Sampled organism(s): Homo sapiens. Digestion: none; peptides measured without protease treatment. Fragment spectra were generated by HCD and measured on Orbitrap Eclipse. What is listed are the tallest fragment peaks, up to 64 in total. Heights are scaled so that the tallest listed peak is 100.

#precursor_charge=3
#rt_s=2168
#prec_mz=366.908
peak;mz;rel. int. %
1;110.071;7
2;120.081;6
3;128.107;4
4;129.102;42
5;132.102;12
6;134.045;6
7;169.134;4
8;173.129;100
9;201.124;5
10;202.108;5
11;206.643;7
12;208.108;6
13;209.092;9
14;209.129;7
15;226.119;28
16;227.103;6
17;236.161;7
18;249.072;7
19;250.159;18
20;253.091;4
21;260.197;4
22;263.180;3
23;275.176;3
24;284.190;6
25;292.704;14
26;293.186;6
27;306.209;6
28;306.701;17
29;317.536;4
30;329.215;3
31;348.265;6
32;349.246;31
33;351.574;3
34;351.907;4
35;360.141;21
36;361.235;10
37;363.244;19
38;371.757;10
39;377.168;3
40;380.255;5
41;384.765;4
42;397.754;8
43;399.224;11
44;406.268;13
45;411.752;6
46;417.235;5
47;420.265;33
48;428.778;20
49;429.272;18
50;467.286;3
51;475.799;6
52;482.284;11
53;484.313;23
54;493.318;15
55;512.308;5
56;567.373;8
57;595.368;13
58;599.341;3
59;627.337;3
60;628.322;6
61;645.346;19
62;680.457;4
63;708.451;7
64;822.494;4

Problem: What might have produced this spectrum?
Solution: RVRSILNKL (0.99)

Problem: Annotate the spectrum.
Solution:
b7(2+) 420.265
b8(2+) 484.313
b6(2+) 363.244
b4(2+) 250.159
b5(2+) 306.701
b5-NH3 595.368
y1 132.102
b4-NH3 482.284
prec-NH3(3+) 361.235
b6-NH3 708.451
b3(2+) 206.643
b7-NH3(2+) 411.752
b2-NH3(2+) 120.081
b8-NH3(2+) 475.799
b7-NH3 822.494
y2 260.197